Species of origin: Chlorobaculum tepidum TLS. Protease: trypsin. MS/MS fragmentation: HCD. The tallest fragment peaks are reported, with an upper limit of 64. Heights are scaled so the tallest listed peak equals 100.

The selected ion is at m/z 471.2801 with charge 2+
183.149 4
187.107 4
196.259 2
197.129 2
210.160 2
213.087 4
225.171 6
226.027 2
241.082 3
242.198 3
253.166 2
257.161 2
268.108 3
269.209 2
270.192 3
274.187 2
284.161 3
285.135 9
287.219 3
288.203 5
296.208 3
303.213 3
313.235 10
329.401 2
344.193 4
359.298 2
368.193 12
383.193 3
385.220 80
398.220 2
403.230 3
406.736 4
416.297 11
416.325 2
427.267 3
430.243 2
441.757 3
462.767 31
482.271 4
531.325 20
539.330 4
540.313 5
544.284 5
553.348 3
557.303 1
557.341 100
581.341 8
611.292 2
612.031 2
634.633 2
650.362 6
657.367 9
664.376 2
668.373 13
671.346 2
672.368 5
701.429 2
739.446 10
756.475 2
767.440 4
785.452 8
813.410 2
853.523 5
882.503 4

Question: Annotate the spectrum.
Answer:
y2	274.187
y5	557.341
y6	672.368
y7	785.452
b2	270.192
b3	385.220
b4	482.271
b5	581.341
b6	668.373
b7	767.440
y2-NH3	257.161
y3-NH3	344.193
y5-H2O	539.330
y5-NH3	540.313
b2-NH3	253.166
b3-NH3	368.193
b6-H2O	650.362
a2	242.198
a5	553.348
a7	739.446
precursor-NH3++	462.767
int(VS)	187.107
int(PV)	197.129
int(DP)	213.087
int(PVS)	284.161

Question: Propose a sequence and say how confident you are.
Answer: RIDPVSVR, probability 99%
Probably mixed in: FHINPTGR [z=2] - b2 285.135, b3 398.220, y4 430.243, y5 544.284, y6 657.367